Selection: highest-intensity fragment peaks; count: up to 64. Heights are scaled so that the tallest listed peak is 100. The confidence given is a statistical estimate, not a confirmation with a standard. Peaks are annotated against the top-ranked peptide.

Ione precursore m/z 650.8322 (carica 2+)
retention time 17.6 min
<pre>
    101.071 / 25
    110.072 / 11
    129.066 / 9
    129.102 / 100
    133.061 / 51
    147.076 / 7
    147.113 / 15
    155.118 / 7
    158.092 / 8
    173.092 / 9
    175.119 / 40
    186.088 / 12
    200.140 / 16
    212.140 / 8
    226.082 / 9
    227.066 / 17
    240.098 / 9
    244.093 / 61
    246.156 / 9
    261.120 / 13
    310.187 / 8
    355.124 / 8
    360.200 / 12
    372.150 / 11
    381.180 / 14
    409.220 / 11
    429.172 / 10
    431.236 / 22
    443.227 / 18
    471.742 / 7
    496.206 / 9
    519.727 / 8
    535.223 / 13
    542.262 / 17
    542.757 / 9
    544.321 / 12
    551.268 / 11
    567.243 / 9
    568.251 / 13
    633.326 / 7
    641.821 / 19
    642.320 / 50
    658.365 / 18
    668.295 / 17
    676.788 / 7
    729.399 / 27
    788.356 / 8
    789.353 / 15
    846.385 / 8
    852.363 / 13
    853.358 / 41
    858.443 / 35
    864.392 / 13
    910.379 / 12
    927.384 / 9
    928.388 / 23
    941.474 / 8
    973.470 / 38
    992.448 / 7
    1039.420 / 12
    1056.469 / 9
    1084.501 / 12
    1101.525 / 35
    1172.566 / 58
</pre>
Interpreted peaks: y1 175.119, y2 246.156, y3 360.200, y4 431.236, y5 544.321, y6 658.365, y7 729.399, y8 858.443, y9 973.470, y10 1101.525, y10++ 551.268, y11 1172.566, b2 200.140, b4 443.227, b9 941.474, y1-NH3 158.092, y10-NH3 1084.501, y10-H2O++ 542.262, y10-NH3++ 542.757, b3-H2O 310.187, precursor-NH3++ 642.320, int. AN 186.088, int. QD 244.093, Imm-Q 101.071
Top hit: KAQDEANLANAR
Est. probability: 99%
Theoretical neutral mass: 1299.6531 Da
Precursor error: -2.5 ppm
Matched intensity: 48%
Bonds covered: 11 of 11
Protein: Transporter (LMG27198_06420, A0A9W6GRR5)
Precursor neutral mass: 1299.650 Da

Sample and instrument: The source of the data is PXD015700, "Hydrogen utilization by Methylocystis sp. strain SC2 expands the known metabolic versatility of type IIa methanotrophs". The sample originates from Methylocystis hydrogenophila. Sample details: strain: SC2; material: cells. Enzymatic digestion was performed using trypsin. These spectra were measured on Q Exactive.